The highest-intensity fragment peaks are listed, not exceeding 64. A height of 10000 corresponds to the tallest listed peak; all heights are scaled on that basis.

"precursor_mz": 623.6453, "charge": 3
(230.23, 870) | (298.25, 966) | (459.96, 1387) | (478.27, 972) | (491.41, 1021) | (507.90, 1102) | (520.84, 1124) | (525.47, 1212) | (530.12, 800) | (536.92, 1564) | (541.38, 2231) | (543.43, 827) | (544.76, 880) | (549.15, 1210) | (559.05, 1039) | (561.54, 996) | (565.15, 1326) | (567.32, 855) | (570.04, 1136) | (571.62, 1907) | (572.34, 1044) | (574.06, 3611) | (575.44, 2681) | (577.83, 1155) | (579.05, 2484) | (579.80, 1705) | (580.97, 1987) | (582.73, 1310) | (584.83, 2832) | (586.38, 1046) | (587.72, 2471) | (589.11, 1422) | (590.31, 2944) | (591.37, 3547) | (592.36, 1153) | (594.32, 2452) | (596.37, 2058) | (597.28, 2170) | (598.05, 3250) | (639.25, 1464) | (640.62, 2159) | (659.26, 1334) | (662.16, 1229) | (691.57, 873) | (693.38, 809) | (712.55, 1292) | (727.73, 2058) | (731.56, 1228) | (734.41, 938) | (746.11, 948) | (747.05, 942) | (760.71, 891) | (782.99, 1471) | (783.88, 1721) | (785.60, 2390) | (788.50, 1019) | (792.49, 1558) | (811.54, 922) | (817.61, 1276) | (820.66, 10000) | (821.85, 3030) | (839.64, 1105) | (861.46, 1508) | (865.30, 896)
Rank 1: TKGEAGTGDVNQAVTHQR, probability 0.99
Modified residues: none; Chemical formula: C75H125N27O29; Theoretical neutral mass: 1867.9137 Da; Cleavages seen: 3 of 17; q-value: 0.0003; Source protein: Pyridoxal 5'-phosphate synthase subunit PdxS (pdxS, A0A8T5D3Q7); Species: Haloferax volcanii; Neutral mass: 1867.914 Da; Order taken from the database: T1-K2, G3-V14, T15-H16, Q17-R18
Assignments:
* 230.23 = b2
* 541.38 = y4
* 783.88 = b16^2
* 820.66 = y16^2

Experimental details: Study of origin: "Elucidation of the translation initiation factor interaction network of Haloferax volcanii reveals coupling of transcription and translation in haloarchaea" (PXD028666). Origin (species): Haloferax volcanii. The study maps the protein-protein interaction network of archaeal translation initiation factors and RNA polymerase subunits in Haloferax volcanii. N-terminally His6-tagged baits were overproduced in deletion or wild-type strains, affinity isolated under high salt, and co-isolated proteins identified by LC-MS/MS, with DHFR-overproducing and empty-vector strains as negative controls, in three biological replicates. Sample details: material: cytoplasmic extract, nickel affinity eluate; extract: His6-tag co-affinity isolation, tryptic digest. Protein digestion was performed with trypsin. Instrument: LTQ Orbitrap Velos, CID. Fragment m/z values are accurate only to about 0.5.